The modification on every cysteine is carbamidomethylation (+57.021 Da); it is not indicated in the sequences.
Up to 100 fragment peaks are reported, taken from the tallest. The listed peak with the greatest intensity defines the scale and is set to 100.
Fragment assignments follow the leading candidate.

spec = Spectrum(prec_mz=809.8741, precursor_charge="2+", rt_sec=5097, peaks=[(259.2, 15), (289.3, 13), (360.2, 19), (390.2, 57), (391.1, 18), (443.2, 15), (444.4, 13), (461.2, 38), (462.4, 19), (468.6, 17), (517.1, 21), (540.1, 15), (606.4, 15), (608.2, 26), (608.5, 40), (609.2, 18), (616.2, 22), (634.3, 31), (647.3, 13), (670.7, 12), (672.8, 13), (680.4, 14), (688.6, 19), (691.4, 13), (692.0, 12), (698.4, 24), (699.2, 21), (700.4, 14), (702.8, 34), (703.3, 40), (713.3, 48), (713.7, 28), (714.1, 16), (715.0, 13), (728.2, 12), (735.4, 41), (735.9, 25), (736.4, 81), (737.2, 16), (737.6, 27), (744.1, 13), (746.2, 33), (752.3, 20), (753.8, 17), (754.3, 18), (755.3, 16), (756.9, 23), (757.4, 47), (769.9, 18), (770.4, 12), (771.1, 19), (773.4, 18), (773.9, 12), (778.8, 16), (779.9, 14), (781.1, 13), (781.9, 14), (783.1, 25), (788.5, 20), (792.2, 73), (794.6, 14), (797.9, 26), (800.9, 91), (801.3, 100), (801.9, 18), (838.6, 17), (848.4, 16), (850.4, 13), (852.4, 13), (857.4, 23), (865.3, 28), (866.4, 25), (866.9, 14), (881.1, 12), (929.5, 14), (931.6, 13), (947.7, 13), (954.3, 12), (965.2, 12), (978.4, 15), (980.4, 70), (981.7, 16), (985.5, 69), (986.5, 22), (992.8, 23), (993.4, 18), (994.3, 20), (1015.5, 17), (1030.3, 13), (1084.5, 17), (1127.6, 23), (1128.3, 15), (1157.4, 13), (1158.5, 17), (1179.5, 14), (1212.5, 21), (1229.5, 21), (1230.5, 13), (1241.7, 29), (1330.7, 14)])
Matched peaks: 289.3 (y2); 360.2 (b3-H2O); 390.2 (y3); 391.1 (y3 13C); 443.2 (y4-H2O); 461.2 (y4); 608.5 (y5); 703.3 (y12^2); 736.4 (y7); 754.3 (b6); 800.9 (precursor-H2O^2); 865.3 (y8 or b7-H2O); 980.4 (y9); 993.4 (b9-H2O); 994.3 (b9-NH3); 1127.6 (y10); 1158.5 (b10); 1212.5 (b11-NH3); 1229.5 (b11); 1230.5 (b11 13C); 1241.7 (y11); 1330.7 (b12)
Hits:
  ITYNFDEGAFATNR (very strong)
PTMs: none; Chemical formula: C72H103N19O24; Monoisotopic mass: 1617.7423 Da; Precursor mass error: -5.4 ppm; Explained intensity: 30%; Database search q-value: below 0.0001; Source protein: C2 domain-containing protein (AB1Y20_008771, A0AB34IU58); Precursor neutral mass: 1617.734 Da; Stretches of unproven order: I1-T2, G8-A9, N13-R14

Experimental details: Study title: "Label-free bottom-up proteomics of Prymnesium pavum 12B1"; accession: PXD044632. Sample origin: Prymnesium parvum. The sample: strain: 12B1; material: lyophilized cell pellet; extract: tryptic peptides (urea/SDS lysate). The protein sample was treated with trypsin for digestion. These are CID spectra acquired on Orbitrap Fusion. Fragment tolerance: 0.5 m/z.